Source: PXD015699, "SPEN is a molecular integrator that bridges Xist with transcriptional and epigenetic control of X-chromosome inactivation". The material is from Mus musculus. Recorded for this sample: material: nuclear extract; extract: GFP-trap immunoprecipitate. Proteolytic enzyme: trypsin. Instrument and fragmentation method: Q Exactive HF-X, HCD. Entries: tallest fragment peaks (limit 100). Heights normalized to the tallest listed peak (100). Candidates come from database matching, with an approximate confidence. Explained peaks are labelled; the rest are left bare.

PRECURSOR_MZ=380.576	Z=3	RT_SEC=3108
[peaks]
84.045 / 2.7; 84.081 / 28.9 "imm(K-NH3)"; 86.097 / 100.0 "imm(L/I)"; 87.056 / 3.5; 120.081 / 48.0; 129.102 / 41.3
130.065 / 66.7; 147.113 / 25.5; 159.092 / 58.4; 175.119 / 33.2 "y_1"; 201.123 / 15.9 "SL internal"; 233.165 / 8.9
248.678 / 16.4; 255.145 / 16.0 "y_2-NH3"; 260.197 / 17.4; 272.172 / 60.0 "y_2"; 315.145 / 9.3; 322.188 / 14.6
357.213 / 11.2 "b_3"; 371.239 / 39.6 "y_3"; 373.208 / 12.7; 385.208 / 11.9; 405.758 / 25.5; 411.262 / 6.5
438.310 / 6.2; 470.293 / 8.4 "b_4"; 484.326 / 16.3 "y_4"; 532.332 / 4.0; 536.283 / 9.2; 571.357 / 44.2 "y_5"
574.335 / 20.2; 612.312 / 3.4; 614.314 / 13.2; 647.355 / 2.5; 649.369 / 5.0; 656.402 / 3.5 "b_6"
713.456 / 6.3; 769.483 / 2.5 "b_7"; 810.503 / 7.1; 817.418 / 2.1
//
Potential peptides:
1) LKDIVSLVPR (prob. 98%)
Modified residues: none
Chemical formula: C52H94N14O14
Explained intensity: 46%
Bond coverage: 7 of 9
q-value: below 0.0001
From protein: Fatty acid CoA ligase Acsl3 (Acsl3, Q9CZW4)
Residues: 221-230
Measured neutral mass: 1138.706 Da
Order not shown by the fragments: L1-D3